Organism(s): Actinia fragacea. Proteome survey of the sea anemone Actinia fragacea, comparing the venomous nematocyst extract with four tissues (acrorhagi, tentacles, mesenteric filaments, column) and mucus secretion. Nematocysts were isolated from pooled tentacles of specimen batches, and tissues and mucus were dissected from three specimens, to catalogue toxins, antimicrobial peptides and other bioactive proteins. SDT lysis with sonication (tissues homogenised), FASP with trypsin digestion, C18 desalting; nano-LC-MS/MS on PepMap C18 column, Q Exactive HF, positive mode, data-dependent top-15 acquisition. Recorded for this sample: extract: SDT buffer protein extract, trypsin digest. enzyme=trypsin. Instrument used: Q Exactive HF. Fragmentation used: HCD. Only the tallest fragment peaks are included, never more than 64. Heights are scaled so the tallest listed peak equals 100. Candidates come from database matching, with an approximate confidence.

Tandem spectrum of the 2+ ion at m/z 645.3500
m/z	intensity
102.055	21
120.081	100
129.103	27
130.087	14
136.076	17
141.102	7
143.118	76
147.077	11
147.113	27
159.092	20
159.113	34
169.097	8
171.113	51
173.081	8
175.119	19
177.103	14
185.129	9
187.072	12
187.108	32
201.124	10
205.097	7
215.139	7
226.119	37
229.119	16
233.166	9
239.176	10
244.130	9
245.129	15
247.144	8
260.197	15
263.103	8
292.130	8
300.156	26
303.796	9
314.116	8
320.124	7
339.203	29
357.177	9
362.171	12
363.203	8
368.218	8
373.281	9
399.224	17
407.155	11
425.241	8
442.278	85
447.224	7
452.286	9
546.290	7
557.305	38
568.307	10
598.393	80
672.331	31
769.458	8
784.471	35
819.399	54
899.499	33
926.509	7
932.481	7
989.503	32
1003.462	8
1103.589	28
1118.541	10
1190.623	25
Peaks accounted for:
147.113 → y1
260.197 → y2
373.281 → y3
598.393 → y5
784.471 → y6
899.499 → y7
1103.589 → y9
1190.623 → y10
187.108 → b2
244.130 → b3
129.103 → y1-H2O
130.087 → y1-NH3
169.097 → b2-H2O
226.119 → b3-H2O
159.113 → a2
292.130 → int SGF
320.124 → int GFD
339.203 → int PQI
407.155 → int SGFD
452.286 → int PQII
120.081 → immonium F
159.092 → immonium W
Leading candidate: VSGFDWPQIIK
Match confidence: firm
Elemental formula: C62H92N14O16 | Precursor mass error: +3.0 ppm | From protein: FERM domain-containing protein 5-like (LOC116294208, A0A6P8HMN5) | Order not fixed by the main ion series: P7-Q8